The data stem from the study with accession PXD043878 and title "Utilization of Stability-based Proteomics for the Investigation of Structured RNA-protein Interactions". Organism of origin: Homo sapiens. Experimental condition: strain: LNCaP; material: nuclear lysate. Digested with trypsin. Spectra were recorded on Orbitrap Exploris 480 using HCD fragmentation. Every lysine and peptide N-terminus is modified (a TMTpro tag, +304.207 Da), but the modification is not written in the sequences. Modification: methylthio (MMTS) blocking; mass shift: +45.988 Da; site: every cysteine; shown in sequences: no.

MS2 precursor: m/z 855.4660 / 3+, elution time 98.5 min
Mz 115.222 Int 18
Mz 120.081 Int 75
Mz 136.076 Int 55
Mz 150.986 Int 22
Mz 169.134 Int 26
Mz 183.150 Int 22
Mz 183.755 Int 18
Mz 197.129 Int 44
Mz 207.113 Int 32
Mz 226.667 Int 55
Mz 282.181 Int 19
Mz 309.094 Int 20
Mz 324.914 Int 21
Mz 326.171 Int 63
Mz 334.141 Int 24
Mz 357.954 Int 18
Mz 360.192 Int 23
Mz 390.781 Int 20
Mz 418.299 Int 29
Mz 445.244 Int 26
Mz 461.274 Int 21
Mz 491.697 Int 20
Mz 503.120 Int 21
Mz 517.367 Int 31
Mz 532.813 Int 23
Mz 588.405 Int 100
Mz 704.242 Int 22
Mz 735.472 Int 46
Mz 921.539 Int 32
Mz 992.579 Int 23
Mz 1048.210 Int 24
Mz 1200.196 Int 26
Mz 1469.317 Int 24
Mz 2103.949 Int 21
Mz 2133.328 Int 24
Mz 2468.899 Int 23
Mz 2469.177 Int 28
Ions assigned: 418.299 (b1 +I), 517.367 (b2 +V), 588.405 (b3 +A), 735.472 (b4 +F), 921.539 (b6 +AD), 992.579 (b7 +A), 282.181 (int PIA), 326.171 (int VEP), 334.141 (int FAD), 360.192 (int PVY), 120.081 (Imm-F), 136.076 (Imm-Y)
Matches:
1. IVAFADAAVEPIDFPIAPVYAA - probable
PTMs: only the fixed ones | Monoisotopic mass: 2563.3899 Da | Precursor error: -5.3 ppm | Share of listed intensity explained: 46% | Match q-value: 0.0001 | Taxon: Homo sapiens | Precursor neutral mass: 2563.376 Da